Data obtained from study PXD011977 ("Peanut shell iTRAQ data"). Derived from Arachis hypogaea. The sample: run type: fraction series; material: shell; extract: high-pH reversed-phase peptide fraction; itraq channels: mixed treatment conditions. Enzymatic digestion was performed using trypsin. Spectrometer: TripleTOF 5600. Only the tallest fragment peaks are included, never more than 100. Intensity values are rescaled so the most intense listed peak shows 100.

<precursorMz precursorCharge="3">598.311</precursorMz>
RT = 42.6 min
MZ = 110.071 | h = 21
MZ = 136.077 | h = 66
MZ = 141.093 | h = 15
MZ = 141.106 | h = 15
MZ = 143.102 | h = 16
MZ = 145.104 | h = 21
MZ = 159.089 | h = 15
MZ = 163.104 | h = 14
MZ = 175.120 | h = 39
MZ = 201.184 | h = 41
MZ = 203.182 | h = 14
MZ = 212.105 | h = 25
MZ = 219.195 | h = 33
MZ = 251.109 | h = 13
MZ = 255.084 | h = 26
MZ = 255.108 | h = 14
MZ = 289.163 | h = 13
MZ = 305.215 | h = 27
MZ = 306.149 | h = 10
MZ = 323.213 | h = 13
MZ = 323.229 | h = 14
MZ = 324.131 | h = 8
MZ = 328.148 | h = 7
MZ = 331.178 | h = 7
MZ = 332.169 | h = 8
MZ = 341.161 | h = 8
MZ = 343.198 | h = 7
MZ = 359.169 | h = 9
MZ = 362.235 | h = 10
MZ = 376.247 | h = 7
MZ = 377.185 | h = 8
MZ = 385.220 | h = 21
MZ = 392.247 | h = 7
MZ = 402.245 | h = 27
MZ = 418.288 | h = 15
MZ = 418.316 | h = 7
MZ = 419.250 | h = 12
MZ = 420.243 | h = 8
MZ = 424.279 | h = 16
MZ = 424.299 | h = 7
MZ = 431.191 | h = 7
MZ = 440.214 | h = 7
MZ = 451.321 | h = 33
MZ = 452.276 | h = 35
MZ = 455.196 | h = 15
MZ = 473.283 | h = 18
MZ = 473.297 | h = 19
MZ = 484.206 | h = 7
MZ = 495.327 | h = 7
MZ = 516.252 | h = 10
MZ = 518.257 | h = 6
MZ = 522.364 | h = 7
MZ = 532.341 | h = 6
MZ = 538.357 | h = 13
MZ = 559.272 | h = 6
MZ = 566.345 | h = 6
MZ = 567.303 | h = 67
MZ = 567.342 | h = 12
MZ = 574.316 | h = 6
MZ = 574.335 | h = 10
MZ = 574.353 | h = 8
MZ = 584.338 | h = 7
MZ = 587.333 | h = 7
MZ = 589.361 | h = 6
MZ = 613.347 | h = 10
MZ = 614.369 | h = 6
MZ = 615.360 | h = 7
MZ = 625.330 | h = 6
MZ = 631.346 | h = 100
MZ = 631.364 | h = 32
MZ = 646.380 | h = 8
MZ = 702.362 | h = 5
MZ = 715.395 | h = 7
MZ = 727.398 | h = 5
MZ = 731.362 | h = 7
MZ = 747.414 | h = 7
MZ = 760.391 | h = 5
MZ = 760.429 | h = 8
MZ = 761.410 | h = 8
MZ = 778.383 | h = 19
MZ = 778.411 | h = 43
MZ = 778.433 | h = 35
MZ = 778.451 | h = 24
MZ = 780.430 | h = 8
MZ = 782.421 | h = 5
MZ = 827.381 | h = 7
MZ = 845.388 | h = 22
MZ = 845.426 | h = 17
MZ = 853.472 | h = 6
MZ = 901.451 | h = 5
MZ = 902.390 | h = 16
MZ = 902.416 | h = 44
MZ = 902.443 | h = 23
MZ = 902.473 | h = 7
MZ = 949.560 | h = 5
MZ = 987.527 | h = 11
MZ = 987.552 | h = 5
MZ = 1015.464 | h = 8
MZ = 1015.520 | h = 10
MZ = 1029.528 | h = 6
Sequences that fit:
1. (+304.21)-FDYDGIFGTALNR (very high)
Elemental formula: C75[13C]7H121N20[15N]O24
Calculated mass: 1791.9099 Da
Share of listed intensity explained: 36%
Precursor neutral mass: 1791.911 Da
Marked peaks:
- 136.077: immonium Y
- 175.120: y1
- 289.163: y2
- 343.198: internal GTAL
- 385.220: y3-NH3
- 402.245: y3
- 424.279: a1
- 452.276: b1
- 473.283: y4
- 567.303: b2
- 574.335: y5
- 613.347: y6-H2O
- 631.346: y6
- 778.411: y7
- 827.381: b4-H2O
- 845.388: b4
- 902.416: b5
- 1015.520: b6